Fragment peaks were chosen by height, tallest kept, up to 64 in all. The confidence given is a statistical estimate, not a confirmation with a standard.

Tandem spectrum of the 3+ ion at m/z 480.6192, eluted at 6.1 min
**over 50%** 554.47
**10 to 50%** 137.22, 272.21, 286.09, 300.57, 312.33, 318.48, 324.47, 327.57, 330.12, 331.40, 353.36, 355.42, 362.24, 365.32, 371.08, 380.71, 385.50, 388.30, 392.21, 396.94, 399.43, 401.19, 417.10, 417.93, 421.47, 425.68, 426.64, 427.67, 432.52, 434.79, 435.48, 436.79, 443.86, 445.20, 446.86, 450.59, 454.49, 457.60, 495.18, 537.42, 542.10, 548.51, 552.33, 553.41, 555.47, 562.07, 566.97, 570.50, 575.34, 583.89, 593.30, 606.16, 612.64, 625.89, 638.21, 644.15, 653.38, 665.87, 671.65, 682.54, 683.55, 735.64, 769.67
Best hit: K[Label:13C(6)15N(2)]K[Label:13C(6)15N(2)]PEATSQAQVTK[Label:13C(6)15N(2)]
Assignment confidence: fairly confident, 85%
Next best: other [doubtful, 15%]
Formula: C42[13C]18H106N12[15N]6O21
Precursor error: +10.5 ppm
Intensity explained: 33%
Cleavages seen: 5 of 12
Species: Mus musculus
Labelled peaks: 355.42: y3 | 554.47: y5 | 682.54: y6 | 769.67: y7 | 385.50: y7++ | 570.50: b5 | 443.86: b8++ | 537.42: y5-NH3 | 353.36: b3-NH3 | 553.41: b5-NH3 | 371.08: b7-H2O++ | 137.22: y1-H2O or b2++ | 555.47: y5 isotope

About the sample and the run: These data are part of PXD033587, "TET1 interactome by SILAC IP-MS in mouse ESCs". Sample: Mus musculus. Recorded for this sample: material: embryonic stem cells; silac mix: empty vector IP (light) vs Tet1 FLAG IP (heavy). Proteins were cut into peptides with trypsin. Spectra were recorded on LTQ Orbitrap Velos using CID fragmentation. Low-resolution MS/MS; allow 0.5 m/z on fragment masses.